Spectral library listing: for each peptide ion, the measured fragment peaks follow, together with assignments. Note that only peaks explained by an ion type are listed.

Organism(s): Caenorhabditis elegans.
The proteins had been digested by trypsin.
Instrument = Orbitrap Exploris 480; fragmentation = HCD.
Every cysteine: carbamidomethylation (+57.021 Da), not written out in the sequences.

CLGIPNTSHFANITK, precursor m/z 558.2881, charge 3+
> [120.080,11%] = imm F
> [129.102,18%] = y1-H2O+
> [130.085,8%] = y1-NH3+
> [133.042,19%] = a1+
> [143.117,18%] = internal LG-CO
> [147.112,17%] = y1+
> [171.112,6%] = internal LG
> [212.103,10%] = internal PN
> [246.126,94%] = a2+
> [248.159,13%] = y2+
> [274.121,19%] = b2+
> [313.149,7%] = internal PNT
> [331.141,33%] = b3+
> [416.229,4%] = a4+
> [444.222,4%] = b4+
> [475.285,4%] = y4+
> [537.240,5%] = internal PNTSH
> [541.281,4%] = b5+
> [546.323,5%] = y5+
> [566.789,12%] = y10++
> [606.308,11%] = y11-H2O++
> [606.806,13%] = y11-NH3++
> [615.314,100%] = y11++
> [684.304,6%] = internal PNTSHF
> [693.394,7%] = y6+
> [700.374,5%] = y13++
> [700.873,7%] = y13++ 13C
> [738.367,6%] = b7-H2O+
> [830.447,8%] = y7+
> [917.481,7%] = y8+
> [1018.534,7%] = y9+
> [1229.629,10%] = y11+
Confidence in the match: secure

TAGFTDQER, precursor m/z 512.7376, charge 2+
> [120.080,18%] = imm F
> [129.066,3%] = internal AG
> [145.096,86%] = a2+
> [173.091,41%] = b2+
> [175.120,11%] = y1+
> [177.101,12%] = internal GF-CO
> [199.070,3%] = internal TD-H2O
> [205.097,4%] = internal GF
> [212.102,4%] = b3-H2O+
> [217.080,12%] = internal TD
> [230.112,21%] = b3+
> [324.650,3%] = y5++
> [398.183,3%] = y6++
> [415.192,3%] = y3-NH3+
> [417.688,8%] = y7-H2O++
> [432.218,16%] = y3+
> [503.730,5%] = p-H2O++
> [547.243,14%] = y4+
> [648.290,43%] = y5+
> [795.359,17%] = y6+
> [834.369,3%] = y7-H2O+
> [852.379,100%] = y7+
> [923.416,11%] = y8+
Confidence in the match: secure

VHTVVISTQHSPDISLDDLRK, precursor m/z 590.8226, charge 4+
> [129.102,84%] = y1-H2O+
> [130.086,29%] = y1-NH3+
> [147.112,37%] = y1+
> [209.137,17%] = a2+
> [237.133,100%] = b2+
> [300.191,13%] = internal TVV
> [338.180,17%] = b3+
> [380.218,14%] = y6++
> [416.296,46%] = y3+
> [423.731,20%] = y7++
> [531.320,25%] = y4+
> [566.047,13%] = y20++++
> [566.299,12%] = y20++++ 13C
> [566.549,15%] = y20++++ 13C2
> [586.317,24%] = y10++
> [586.562,13%] = p-NH3++++
> [629.832,13%] = y11++
> [646.350,70%] = y5+
> [692.350,25%] = b13-H2O++
> [698.356,16%] = y12++
> [701.356,30%] = b13++
> [749.390,10%] = b14-NH3++
> [759.433,28%] = y6+
> [792.404,20%] = b15-H2O++
> [812.918,16%] = y14++
> [846.457,26%] = y7+
> [856.430,26%] = y15++
> [912.972,21%] = y16++
> [962.504,22%] = y17++
> [1171.630,21%] = y10+
Confidence in the match: secure

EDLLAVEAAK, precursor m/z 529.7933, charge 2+
> [129.102,25%] = y1-H2O+
> [147.112,9%] = y1+
> [217.080,11%] = a2+
> [218.149,13%] = y2+
> [227.064,15%] = b2-H2O+
> [245.076,44%] = b2+
> [289.187,22%] = y3+
> [300.154,9%] = internal AVE
> [330.165,6%] = a3+
> [340.150,14%] = b3-H2O+
> [358.161,13%] = b3+
> [371.191,11%] = internal AVEA
> [418.228,25%] = y4+
> [453.230,7%] = b4-H2O+
> [517.297,37%] = y5+
> [588.332,100%] = y6+
> [701.417,53%] = y7+
> [814.508,15%] = y8+
Confidence in the match: probable